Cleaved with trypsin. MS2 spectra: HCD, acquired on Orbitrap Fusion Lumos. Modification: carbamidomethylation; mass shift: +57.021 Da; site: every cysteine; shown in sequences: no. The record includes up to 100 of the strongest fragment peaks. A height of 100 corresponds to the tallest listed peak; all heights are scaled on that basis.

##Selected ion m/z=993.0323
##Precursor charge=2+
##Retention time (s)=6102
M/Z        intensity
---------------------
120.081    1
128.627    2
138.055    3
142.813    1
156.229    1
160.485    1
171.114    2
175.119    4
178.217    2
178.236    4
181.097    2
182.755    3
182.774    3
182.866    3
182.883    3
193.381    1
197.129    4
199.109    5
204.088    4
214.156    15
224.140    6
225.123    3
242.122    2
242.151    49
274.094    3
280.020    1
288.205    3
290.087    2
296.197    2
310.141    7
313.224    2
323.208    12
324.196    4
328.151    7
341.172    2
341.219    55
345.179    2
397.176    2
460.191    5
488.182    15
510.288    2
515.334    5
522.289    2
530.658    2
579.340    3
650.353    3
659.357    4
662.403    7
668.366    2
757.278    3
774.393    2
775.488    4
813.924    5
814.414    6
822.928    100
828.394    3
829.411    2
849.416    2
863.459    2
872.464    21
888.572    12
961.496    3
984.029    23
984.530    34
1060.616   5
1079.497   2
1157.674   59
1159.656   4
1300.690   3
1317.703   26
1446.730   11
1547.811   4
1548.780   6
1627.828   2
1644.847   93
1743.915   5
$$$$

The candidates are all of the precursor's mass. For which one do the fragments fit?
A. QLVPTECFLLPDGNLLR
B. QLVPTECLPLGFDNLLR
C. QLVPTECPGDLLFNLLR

Choice C (QLVPTECPGDLLFNLLR). Matched b and y ions by option: 18 for A, 18 for B and 22 for C.

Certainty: confident, 99%
Fragment assignments: 120.081: immonium F | 171.114: int PT-CO | 175.119: y1 | 181.097: int PT-H2O | 197.129: int VP | 199.109: int PT | 214.156: a2 | 224.140: b2-H2O | 225.123: b2-NH3 | 242.151: b2 | 288.205: y2 | 310.141: int PTE-H2O | 313.224: a3 | 323.208: b3-H2O | 324.196: b3-NH3 | 328.151: int PTE | 341.219: b3 | 488.182: int PTEC | 515.334: y4 | 522.289: b5-NH3 | 579.340: y10++ | 650.353: b6-H2O | 659.357: y11++ | 662.403: y5 | 668.366: b6 | 774.393: y13++ | 775.488: y6 | 813.924: y14-H2O++ | 814.414: y14-NH3++ | 822.928: y14++ | 828.394: b7 | 863.459: y15-H2O++ | 872.464: y15++ | 888.572: y7 | 984.029: parent-H2O++ | 984.530: parent-NH3++ | 1060.616: y9 | 1079.497: b10-H2O | 1157.674: y10 | 1300.690: y11-NH3 | 1317.703: y11 | 1446.730: y12 | 1547.811: y13 | 1627.828: y14-NH3 | 1644.847: y14 | 1743.915: y15